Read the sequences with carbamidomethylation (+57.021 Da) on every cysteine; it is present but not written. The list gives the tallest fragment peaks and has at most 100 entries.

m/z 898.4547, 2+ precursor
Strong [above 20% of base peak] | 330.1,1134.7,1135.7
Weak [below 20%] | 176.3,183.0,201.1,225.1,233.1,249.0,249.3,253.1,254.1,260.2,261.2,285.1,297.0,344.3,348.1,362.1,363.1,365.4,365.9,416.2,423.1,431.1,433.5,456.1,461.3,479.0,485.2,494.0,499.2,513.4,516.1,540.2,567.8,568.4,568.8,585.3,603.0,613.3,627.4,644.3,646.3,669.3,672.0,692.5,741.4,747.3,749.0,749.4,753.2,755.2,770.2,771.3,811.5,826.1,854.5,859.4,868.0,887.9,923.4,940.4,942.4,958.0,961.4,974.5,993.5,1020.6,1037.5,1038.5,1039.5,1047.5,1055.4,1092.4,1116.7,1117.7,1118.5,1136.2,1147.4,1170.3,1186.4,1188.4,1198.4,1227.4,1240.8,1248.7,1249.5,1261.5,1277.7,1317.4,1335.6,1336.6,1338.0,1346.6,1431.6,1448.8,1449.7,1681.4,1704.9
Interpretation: VTFISNPPNNVFTW[+31.9898]K
Conf.: likely, 80%
Also possible: none close
Fragment matches:
613.3	y4
940.4	y7 +NNV
1037.5	y8 +P
1134.7	y9 +P
1248.7	y10 +N
1335.6	y11 +S
1448.8	y12 +I
201.1	b2 +VT
461.3	b4 +FI
923.4	y7-NH3
1020.6	y8-NH3
1116.7	y9-H2O
330.1	b3-H2O
644.3	b6-H2O
741.4	b7-H2O
348.1	b3 or y2-NH3
1038.5	y8 isotope
1135.7	y9 isotope
1336.6	y11 isotope
1449.7	y12 isotope

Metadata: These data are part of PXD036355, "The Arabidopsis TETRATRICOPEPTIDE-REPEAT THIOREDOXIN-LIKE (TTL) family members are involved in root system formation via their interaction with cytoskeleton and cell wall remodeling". Biological source: Arabidopsis thaliana. Conditions of this sample: material: seedlings (2-week-old); extract: anti-GFP immunoprecipitate. Proteolysis was carried out with trypsin. Analysis was carried out on Orbitrap Fusion. Low-resolution MS/MS; allow 0.5 m/z on fragment masses.